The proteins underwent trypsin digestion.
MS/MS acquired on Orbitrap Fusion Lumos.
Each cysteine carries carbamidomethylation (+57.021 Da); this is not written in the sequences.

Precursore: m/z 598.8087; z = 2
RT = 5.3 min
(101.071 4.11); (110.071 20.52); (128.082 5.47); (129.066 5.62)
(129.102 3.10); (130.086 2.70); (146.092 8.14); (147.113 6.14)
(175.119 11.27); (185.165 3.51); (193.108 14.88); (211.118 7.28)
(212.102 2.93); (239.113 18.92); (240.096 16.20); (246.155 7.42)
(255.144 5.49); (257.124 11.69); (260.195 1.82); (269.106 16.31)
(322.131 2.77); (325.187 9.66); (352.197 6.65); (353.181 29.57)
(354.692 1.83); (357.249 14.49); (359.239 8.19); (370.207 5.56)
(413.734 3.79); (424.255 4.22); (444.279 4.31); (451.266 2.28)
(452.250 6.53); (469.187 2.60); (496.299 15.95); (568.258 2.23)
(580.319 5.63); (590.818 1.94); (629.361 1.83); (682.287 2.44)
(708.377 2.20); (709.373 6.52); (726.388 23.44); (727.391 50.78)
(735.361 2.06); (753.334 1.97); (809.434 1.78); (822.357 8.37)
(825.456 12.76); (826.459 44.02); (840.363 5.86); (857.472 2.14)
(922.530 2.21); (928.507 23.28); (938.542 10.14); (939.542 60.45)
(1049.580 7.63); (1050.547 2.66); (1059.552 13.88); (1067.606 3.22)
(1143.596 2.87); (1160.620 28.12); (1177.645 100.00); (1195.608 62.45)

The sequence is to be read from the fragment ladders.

For the precursor at m/z 598.8087 in charge state 2+, the neutral mass is 1195.603 Da.

y series read C-terminus first; origin at water plus a proton (19.018):
y1 147.113: +128.095 = K
y2 260.195: +113.082 = L/I
y3 357.249: +97.054 = P
y4 444.279: +87.030 = S
y6 629.361: +185.082 = a gap that fits A + N, or G + Q (order open)
y8 857.472: +228.111 = a gap that fits D + L/I, or E + V, or M + P (order open)
y9 928.507: +71.035 = A
y10 1059.552: +131.045 = M
Subtracting the last y ion from MH+: 137.06 = H

The b ions, taken from the N-terminus, build up from a proton (1.007):
b2 269.106: +268.099 = a gap that fits H + M (order open)
b4 469.187: +200.081 = a gap that fits A + E (order open)
b5 568.258: +99.071 = V
b7 753.334: +185.076 = a gap that fits A + N, or G + Q (order open)
b8 840.363: +87.029 = S
Subtracting water and the last b ion from MH+: 338.24 = a gap (residues unknown)

The complement of y 857.472 lies 129.04 from b 469.187: E

What the steps support is HMAEV(185.076 Da)SPLK; they leave the rest open. L = Leu or Ile.

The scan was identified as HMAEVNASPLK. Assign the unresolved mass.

185.076: NA, 185.080 by calculation
Whole peptide: calculated 1195.602 Da, measured 1195.603.

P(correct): 99%
Fragment annotation:
110.071 imm(H)
129.102 y1-H2O
130.086 y1-NH3
147.113 y1
260.195 y2
269.106 b2
322.131 b3-H2O
357.249 y3
444.279 y4
469.187 b4
568.258 b5
629.361 y6
753.334 b7
822.357 b8-H2O
840.363 b8
857.472 y8
928.507 y9
1059.552 y10